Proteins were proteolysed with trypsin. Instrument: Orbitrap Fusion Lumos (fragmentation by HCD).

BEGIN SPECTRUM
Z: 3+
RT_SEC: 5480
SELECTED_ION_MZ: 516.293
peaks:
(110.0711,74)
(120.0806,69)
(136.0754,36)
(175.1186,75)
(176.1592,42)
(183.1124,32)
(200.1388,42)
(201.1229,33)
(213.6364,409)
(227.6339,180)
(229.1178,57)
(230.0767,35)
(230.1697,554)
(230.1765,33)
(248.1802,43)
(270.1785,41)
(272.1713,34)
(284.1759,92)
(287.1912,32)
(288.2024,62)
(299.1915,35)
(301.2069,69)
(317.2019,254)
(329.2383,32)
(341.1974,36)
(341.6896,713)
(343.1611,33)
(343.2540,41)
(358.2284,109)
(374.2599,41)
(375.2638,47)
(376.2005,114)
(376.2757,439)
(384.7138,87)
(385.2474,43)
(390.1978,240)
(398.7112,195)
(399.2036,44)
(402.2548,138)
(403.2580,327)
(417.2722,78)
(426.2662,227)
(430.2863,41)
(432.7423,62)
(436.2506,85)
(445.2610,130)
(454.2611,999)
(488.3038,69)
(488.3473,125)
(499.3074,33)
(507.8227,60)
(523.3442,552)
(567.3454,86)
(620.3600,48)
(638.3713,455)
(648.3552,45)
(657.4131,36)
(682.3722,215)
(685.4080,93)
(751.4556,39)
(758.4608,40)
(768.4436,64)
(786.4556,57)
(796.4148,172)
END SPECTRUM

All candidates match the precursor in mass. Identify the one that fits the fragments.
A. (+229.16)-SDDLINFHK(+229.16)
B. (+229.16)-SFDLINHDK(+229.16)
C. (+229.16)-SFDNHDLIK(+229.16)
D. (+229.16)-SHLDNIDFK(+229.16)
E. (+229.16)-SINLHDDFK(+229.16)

D, sequence (+229.16)-SHLDNIDFK(+229.16).

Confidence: 99%
Fragment annotation: imm. H = 110.0711 | imm. F = 120.0806 | internal-LD-CO = 201.1229 | b2++ = 227.6339 | internal-LD = 229.1178 | internal-DN = 230.0767 | tag ion = 230.1697 | b3++ = 284.1759 | b1+ = 317.2019 | b4++ = 341.6896 | internal-LDN = 343.1611 | y1+ = 376.2757 | b5-NH3++ = 390.1978 | b5++ = 398.7112 | a2+ = 426.2662 | b2-H2O+ = 436.2506 | b2+ = 454.2611 | y2+ = 523.3442 | b3+ = 567.3454 | y3-H2O+ = 620.3600 | y3+ = 638.3713 | b4+ = 682.3722 | y4+ = 751.4556 | b5+ = 796.4148